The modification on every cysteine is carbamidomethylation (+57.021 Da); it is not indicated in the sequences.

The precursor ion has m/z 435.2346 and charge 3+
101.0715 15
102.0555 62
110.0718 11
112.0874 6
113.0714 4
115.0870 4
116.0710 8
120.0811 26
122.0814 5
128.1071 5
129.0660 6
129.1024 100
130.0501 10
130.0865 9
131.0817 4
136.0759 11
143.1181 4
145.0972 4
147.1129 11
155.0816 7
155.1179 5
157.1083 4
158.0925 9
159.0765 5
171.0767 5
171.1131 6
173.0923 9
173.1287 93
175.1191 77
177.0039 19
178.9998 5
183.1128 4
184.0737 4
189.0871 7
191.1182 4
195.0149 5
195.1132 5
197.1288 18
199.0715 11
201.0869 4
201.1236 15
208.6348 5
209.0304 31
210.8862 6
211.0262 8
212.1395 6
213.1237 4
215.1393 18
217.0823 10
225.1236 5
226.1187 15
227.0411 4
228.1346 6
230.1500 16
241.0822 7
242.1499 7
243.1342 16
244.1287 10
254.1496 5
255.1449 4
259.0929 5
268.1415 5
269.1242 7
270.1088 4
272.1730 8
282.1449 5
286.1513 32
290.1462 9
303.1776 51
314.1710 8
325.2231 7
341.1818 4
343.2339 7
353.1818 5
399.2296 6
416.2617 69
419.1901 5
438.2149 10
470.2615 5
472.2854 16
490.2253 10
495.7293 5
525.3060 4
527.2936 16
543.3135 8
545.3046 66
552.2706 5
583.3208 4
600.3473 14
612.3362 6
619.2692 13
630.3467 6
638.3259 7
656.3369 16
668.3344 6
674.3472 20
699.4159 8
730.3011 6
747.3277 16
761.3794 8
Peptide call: TKLEASEELQR 98%
PTMs: none
Monoisotopic mass: 1302.6779 Da
Precursor error: +3.1 ppm
Share of listed intensity explained: 40%
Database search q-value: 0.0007
Neutral mass: 1302.682 Da
Residues whose order the peaks leave open: T1-K2, E4-A5
What each peak is: 175.1191 y1; 416.2617 y3; 545.3046 y4; 102.0555 imm E; 303.1776 y2; 286.1513 y2-NH3; 674.3472 y5; 527.2936 y4-H2O; 656.3369 y5-H2O; 230.1500 b2; 101.0715 imm Q; 158.0925 y1-NH3; 543.3135 b5; 314.1710 internal-LEA; 761.3794 y6; 325.2231 b3-H2O; 343.2339 b3; 112.0874 imm R-NH3; 612.3362 b6-H2O; 212.1395 b2-H2O; 630.3467 b6; 208.6348 y3++; 525.3060 b5-H2O; 157.1083 y1-H2O; 213.1237 b2-NH3

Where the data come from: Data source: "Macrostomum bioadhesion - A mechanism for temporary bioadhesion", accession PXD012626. The sample comes from Macrostomum lignano. Enzyme: trypsin. Which instrument and fragmentation? Q Exactive and HCD.